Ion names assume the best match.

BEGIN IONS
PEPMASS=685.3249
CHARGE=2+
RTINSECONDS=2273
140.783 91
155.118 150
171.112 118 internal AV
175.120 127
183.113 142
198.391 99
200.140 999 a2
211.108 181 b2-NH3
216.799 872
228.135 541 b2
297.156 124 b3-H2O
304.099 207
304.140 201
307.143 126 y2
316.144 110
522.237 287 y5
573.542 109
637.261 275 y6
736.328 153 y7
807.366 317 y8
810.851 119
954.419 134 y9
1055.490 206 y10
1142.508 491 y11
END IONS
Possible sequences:
- NLSTFAVDGGTC[Carbamidomethyl]K (99%)
Theoretical neutral mass: 1368.6344 Da; Precursor error: +0.6 ppm; Explained intensity: 64%; Order not shown by the fragments: N1-L2, G9-T11, C12-K13

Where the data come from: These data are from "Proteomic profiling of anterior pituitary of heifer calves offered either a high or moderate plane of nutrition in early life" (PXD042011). The sample analysed here came from Bos taurus. The sample: material: anterior pituitary; time: 21 weeks of age. For digestion, trypsin was used. Instrument used: Q Exactive HF. Fragmentation used: HCD.